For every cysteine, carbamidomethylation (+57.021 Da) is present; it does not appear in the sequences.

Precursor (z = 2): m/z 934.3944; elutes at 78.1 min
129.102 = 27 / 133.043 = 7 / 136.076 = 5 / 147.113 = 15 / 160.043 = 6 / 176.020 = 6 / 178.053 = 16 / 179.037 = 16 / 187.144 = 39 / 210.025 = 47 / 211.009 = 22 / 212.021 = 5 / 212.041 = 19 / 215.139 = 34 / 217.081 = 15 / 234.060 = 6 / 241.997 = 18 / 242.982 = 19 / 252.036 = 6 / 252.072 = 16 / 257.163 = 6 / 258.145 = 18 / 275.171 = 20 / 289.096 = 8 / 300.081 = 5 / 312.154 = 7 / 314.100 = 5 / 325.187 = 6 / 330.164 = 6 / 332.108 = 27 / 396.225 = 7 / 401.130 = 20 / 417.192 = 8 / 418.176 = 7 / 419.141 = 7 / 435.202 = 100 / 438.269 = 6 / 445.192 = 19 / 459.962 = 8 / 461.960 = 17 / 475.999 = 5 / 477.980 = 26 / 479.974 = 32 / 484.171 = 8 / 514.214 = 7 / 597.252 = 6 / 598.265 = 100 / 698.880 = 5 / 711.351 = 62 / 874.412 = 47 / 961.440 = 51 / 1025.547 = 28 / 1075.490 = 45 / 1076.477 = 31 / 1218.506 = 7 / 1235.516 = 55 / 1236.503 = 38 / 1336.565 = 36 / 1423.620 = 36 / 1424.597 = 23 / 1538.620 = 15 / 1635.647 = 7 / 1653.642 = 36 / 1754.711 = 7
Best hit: ITDDSTCNSYLYCQK
Probability: 99%
Modified residues: only the fixed ones | Monoisotopic mass: 1866.7764 Da | Error: -1.2 ppm | Bonds covered: 14 of 14 | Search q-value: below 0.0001 | From protein: IP10546p (Dmel\CG13075, Q9VUX8) | Residues: 203-217 | Organism: Drosophila melanogaster | Precursor neutral mass: 1866.774 Da | Order not shown by the fragments: none
Fragment ions: 129.102 y1-H2O, 133.043 imm C(cam), 136.076 imm Y, 147.113 y1, 187.144 a2, 215.139 b2, 217.081 int. TD, 257.163 y2-H2O, 258.145 y2-NH3, 275.171 y2, 289.096 int. CQ, 312.154 b3-H2O, 314.100 int. TDD-H2O, 330.164 b3, 332.108 int. TDD, 417.192 y3-H2O, 418.176 y3-NH3, 419.141 int. TDDS, 435.202 y3, 445.192 b4, 514.214 b5-H2O, 598.265 y4, 711.351 y5, 874.412 y6, 961.440 y7, 1075.490 y8, 1235.516 y9, 1336.565 y10, 1538.620 y12, 1635.647 y13-H2O, 1653.642 y13, 1754.711 y14

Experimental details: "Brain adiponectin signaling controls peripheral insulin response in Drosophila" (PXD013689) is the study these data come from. Organism: Drosophila melanogaster. The sample: material: whole larvae lysate; extract: anti-Myc immunoprecipitation. Protease used: trypsin. The instrument in this experiment was Q Exactive.